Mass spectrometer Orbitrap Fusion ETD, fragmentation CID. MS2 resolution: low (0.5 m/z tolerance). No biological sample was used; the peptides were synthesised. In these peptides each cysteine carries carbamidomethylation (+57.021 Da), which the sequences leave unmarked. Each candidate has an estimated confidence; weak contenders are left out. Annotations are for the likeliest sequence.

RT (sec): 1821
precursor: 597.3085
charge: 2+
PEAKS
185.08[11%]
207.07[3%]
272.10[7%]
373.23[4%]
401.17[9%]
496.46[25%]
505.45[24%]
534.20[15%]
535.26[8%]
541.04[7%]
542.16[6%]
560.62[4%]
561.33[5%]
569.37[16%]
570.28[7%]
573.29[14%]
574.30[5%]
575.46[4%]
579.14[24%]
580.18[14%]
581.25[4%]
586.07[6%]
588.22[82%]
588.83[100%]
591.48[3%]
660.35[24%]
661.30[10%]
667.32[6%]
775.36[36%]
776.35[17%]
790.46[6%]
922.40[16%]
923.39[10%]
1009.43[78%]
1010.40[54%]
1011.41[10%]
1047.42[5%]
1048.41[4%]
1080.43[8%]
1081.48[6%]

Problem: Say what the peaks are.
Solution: b2 = 185.08 | b3 = 272.10 | b4-18 = 401.17 | y9-18^2+ = 496.46 | y9^2+ = 505.45 | b5 = 534.20 | y5 = 573.29 | y5 13C = 574.30 | parent-18^2+ = 588.22 | y6 = 660.35 | y6 13C = 661.30 | y7 = 775.36 | y7 13C = 776.35 | y8 = 922.40 | y8 13C = 923.39 | y9 = 1009.43 | y9 13C = 1010.40 | b10 = 1047.42 | b10 13C = 1048.41 | y10 = 1080.43 | y10 13C = 1081.48

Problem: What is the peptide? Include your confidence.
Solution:
#1 IASFDSPSLEK [almost certain, 99%]